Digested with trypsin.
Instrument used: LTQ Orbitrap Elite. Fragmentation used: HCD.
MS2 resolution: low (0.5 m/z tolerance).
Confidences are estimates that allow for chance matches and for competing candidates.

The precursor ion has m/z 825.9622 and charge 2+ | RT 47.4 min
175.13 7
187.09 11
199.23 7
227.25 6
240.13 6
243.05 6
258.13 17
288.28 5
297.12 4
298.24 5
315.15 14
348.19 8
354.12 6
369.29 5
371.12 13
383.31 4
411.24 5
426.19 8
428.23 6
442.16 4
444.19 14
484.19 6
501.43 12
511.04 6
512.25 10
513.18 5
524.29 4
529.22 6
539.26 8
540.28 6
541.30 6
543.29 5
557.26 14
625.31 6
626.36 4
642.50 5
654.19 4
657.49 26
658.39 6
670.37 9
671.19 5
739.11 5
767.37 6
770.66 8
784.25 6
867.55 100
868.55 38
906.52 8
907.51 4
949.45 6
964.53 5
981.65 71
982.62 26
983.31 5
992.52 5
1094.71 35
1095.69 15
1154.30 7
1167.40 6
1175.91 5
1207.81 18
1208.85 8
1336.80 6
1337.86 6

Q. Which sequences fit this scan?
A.
1. GEQELLNPIGVNVIR (confidence 99%)

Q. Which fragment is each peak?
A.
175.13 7 y1
187.09 11 b2
199.23 7 none
227.25 6 none
240.13 6 none
243.05 6 none
258.13 17 none
288.28 5 y2
297.12 4 b3-H2O
298.24 5 b3-NH3
315.15 14 b3
348.19 8 none
354.12 6 none
369.29 5 y3-H2O
371.12 13 none
383.31 4 none
411.24 5 none
426.19 8 b4-H2O
428.23 6 none
442.16 4 none
444.19 14 b4
484.19 6 none
501.43 12 y4
511.04 6 none
512.25 10 none
513.18 5 none
524.29 4 none
529.22 6 a5
539.26 8 b5-H2O
540.28 6 none
541.30 6 none
543.29 5 none
557.26 14 b5
625.31 6 none
626.36 4 none
642.50 5 a6
654.19 4 none
657.49 26 y6
658.39 6 y6 13C
670.37 9 b6
671.19 5 b6 13C
739.11 5 none
767.37 6 b7-NH3
770.66 8 y7
784.25 6 none
867.55 100 y8
868.55 38 y8 13C
906.52 8 none
907.51 4 none
949.45 6 none
964.53 5 y9-NH3
981.65 71 y9
982.62 26 y9 13C
983.31 5 none
992.52 5 none
1094.71 35 y10
1095.69 15 y10 13C
1154.30 7 none
1167.40 6 none
1175.91 5 none
1207.81 18 y11
1208.85 8 y11 13C
1336.80 6 y12
1337.86 6 y12 13C

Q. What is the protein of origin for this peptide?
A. Tail sheath protein (Ccel_1501, B8I227, Ruminiclostridium cellulolyticum), residues 373 to 387.

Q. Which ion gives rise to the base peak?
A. Peak at m/z 867.55, assigned y8: the last 8 residues (PIGVNVIR), charge 1+.